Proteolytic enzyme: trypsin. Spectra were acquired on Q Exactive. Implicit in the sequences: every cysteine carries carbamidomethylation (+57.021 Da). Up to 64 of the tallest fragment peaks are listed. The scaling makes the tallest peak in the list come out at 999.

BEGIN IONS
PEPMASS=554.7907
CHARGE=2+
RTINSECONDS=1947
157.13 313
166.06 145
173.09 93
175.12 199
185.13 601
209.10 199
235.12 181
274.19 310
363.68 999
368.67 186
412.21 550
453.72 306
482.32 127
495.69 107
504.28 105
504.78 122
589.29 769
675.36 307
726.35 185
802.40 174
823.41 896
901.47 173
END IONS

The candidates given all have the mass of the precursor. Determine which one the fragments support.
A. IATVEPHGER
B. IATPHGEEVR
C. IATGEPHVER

Option B.

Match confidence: confident
Assignments: 363.68 y6++, 823.41 y7, 589.29 y5, 185.13 b2, 412.21 y7++, 157.13 a2, 274.19 y2, 453.72 y8-H2O++, 175.12 y1, 726.35 y6, 235.12 int(PH), 173.09 int(AT)